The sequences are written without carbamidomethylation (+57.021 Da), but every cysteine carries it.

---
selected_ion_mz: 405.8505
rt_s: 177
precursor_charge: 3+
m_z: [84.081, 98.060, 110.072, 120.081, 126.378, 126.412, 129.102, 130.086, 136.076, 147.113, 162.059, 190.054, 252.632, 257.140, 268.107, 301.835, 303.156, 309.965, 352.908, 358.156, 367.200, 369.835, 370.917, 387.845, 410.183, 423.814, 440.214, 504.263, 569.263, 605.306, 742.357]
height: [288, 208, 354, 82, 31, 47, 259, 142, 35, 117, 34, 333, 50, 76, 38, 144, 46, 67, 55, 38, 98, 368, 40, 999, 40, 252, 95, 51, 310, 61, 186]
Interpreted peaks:
147.113  y1 +K
367.200  y3 +GY
504.263  y4 +H
252.632  y4^2+
605.306  y5 +T
303.156  y5^2+
440.214  y7^2+ +HH
190.054  b1 +(+42.01)-M(+15.99)
129.102  y1-18
130.086  y1-17
410.183  b3-64
162.059  a1
84.081  immonium K-17
110.072  immonium H
120.081  immonium F
136.076  immonium Y
Putative peptide: (+42.01)-M(+15.99)FHHTHGYK [0.99]
PTMs: acetylation on the N-terminus and oxidation on M1 | Molecular formula: C55H74N16O14S | Matched intensity: 42% | Stretches of unproven order: G7-Y8

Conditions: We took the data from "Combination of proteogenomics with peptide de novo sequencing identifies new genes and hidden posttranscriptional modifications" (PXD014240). The sample analysed here came from Sordaria macrospora. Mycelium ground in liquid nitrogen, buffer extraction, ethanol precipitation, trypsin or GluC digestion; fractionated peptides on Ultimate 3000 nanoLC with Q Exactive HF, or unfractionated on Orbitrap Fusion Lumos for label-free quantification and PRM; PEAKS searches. Conditions of this sample: strain: R19027 (wild type); genotype: wild type; genome: PRJNA391581; material: mycelium; time: 7 days; medium: BMM liquid medium; method: trypsin digestion, pH 8. Digestion enzyme: trypsin.